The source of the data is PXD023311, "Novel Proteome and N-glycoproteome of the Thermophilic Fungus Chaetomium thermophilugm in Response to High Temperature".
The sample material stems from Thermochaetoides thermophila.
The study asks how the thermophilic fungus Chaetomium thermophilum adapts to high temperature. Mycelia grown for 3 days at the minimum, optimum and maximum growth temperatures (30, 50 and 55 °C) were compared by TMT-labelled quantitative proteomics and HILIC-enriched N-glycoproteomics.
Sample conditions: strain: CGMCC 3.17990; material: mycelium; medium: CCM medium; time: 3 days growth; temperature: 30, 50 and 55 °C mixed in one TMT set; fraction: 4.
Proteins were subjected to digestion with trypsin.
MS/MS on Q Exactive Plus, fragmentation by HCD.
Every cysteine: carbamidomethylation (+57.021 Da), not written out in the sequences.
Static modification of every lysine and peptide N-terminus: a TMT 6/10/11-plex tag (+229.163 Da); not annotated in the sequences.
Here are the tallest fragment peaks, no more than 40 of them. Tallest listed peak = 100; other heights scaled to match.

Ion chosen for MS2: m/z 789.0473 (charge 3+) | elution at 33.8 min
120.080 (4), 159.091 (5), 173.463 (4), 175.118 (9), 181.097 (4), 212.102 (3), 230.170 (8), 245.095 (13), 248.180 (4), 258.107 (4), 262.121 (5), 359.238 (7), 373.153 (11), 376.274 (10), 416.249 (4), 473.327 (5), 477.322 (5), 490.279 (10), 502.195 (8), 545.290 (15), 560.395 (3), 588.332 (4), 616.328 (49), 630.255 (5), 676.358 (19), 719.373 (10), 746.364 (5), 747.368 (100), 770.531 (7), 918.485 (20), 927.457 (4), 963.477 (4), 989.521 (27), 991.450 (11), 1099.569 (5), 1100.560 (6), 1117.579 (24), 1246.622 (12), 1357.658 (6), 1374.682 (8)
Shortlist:
1. WEAMPM(+15.99)QEQAELWMALR	0.98
Modified residues: oxidation on M6
Elemental formula: C102[13C]4H162N25[15N]O29S3
Calculated monoisotopic mass: 2364.1268 Da
Precursor mass error: -2.8 ppm
Matched intensity: 86%
Backbone bonds with an ion: 13 of 16
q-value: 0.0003
Species: Chaetomium thermophilum
Neutral mass: 2364.120 Da
Residues the ladder does not order: P5-M6, E11-L12, A15-L16
Peak labels: 159.091 is immonium W; 175.118 is y1; 230.170 is cleaved tag; 245.095 is int. PM(+15.99); 258.107 is int. QE; 359.238 is y3; 373.153 is int. PM(+15.99)Q; 416.249 is b1; 490.279 is y4; 502.195 is int. PM(+15.99)QE; 545.290 is b2; 588.332 is a3; 616.328 is b3; 630.255 is int. PM(+15.99)QEQ; 676.358 is y5; 719.373 is a4; 747.368 is b4; 918.485 is y7; 927.457 is b6-64; 989.521 is y8; 991.450 is b6; 1099.569 is y9-18; 1100.560 is y9-17; 1117.579 is y9; 1246.622 is y10; 1357.658 is y11-17; 1374.682 is y11